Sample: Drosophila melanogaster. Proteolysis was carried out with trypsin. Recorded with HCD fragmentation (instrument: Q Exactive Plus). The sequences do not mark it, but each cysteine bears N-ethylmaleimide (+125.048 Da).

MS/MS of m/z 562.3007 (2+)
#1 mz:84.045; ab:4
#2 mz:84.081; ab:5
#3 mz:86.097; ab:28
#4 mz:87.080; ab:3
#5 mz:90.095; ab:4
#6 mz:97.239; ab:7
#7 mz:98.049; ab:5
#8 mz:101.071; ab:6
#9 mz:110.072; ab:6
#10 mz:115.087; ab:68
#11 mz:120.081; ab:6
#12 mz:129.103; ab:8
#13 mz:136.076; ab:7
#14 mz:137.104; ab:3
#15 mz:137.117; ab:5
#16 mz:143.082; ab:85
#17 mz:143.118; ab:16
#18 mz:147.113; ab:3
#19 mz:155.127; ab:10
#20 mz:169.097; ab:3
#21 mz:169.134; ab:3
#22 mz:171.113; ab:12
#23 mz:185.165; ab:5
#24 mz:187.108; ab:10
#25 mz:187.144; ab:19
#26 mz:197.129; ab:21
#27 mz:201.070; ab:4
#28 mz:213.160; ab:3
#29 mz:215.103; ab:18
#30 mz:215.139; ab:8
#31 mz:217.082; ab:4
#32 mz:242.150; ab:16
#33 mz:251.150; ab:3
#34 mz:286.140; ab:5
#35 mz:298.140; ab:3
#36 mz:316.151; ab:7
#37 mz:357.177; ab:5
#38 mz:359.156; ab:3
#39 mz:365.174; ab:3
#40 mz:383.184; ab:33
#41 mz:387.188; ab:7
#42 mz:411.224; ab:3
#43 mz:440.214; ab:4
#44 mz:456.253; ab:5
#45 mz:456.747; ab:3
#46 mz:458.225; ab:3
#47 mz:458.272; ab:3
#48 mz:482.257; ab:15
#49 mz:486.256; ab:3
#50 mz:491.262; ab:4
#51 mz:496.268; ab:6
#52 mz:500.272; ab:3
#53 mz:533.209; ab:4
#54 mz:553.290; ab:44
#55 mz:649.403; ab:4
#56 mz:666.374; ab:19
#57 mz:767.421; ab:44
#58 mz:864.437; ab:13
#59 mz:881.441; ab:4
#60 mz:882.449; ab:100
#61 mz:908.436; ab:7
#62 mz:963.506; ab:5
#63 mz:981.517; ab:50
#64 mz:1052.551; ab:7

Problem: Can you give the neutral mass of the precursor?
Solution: It is 1122.587 Da, since (m/z − 1.00728) × 2 gives that value.

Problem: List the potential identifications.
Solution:
1. AAVDTIGICK(+8), near certain, 99%

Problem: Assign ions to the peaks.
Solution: 86.10 imm(L/I) | 115.09 a2 | 137.12 y1-H2O | 143.08 b2 | 143.12 AV-CO internal | 155.13 y1 | 171.11 AV internal | 187.11 VD-CO internal | 187.14 TI-CO internal | 197.13 TI-H2O internal | 215.10 VD internal | 215.14 TI internal | 217.08 DT internal | 242.15 b3 | 286.14 AVD internal | 298.14 VDT-H2O internal | 316.15 VDT internal | 357.18 b4 | 365.17 y2-H2O | 383.18 y2 | 387.19 AVDT internal | 440.21 b5-H2O | 458.23 b5 | 482.26 y8-H2O^2 | 491.26 y8^2 | 496.27 y3 | 553.29 y4 | 666.37 y5 | 767.42 y6 | 864.44 y7-H2O | 882.45 y7 | 963.51 y8-H2O | 981.52 y8 | 1052.55 y9

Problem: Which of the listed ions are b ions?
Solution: b2, b3, b4 and b5.

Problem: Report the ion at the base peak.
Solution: It is y7 at m/z 882.449: the last 7 residues (DTIGICK), charge 1+.

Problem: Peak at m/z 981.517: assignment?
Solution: The identity of the m/z 981.517 peak is y8: the last 8 residues (VDTIGICK), charge 1+.

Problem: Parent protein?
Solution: Replication protein A 70 kDa DNA-binding subunit (RPA1, Q24492), residues 299 to 308.